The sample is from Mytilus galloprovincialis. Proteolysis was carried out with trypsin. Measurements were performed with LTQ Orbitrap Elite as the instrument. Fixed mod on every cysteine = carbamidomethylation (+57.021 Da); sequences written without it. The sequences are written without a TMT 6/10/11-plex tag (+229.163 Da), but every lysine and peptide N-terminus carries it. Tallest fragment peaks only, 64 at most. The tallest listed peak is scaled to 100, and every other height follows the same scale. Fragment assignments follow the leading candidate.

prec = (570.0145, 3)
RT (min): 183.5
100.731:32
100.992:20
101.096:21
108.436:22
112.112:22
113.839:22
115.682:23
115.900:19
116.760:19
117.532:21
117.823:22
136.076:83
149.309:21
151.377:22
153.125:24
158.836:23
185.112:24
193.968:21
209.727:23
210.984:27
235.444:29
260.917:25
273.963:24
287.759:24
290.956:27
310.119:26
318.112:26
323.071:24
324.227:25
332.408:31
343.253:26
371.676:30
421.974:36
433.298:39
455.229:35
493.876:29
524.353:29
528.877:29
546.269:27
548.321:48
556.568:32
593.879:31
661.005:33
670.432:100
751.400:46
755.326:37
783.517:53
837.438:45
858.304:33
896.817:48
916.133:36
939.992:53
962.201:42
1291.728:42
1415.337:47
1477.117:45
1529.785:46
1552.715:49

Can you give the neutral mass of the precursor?
Taking the proton mass 1.00728 off the m/z and then multiplying by 3 gives 1707.022 Da.

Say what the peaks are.
imm Y = 136.076, b1 = 343.253, y2 = 433.298, y3 = 548.321, b4 = 670.432, b5 = 783.517

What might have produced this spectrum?
LIDVIYTLDGK
Confidence: 95%